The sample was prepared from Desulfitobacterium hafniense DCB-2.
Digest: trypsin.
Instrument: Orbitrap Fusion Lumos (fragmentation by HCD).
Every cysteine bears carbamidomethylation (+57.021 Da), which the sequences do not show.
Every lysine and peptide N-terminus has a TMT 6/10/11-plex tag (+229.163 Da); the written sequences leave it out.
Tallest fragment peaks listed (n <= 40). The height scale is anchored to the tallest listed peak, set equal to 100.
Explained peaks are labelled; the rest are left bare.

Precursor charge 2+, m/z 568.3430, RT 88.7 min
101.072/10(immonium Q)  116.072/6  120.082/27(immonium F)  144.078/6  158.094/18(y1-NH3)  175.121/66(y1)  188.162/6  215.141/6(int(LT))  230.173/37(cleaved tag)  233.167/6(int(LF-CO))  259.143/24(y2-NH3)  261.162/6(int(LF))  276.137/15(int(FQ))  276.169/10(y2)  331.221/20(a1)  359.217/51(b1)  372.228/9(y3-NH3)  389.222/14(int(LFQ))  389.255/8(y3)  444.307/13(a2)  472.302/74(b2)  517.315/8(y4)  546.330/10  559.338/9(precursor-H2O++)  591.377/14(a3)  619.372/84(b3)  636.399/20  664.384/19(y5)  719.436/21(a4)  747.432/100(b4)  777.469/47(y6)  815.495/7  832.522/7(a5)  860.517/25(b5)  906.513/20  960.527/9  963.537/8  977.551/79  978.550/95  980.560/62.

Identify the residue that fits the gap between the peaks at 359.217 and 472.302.
The separation is 113.085, consistent with leucine or isoleucine (L/I) at residue mass 113.084.

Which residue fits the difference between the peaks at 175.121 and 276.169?
Peak-to-peak difference 101.048; matches threonine (T), residue mass 101.048.

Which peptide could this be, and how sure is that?
ELFQLTR
Chance of being right: 99%

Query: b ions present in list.
b1, b2, b3, b4 and b5.

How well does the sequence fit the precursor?
Against the calculated m/z of 568.3373, the error is +10.1 ppm.

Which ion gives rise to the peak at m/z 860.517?
That's b5 at m/z 860.517, in other words the first 5 residues (ELFQL), charge 1+.

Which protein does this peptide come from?
Anti-sigma factor antagonist (Dhaf_4431, B8FVN4), residues 86 to 92.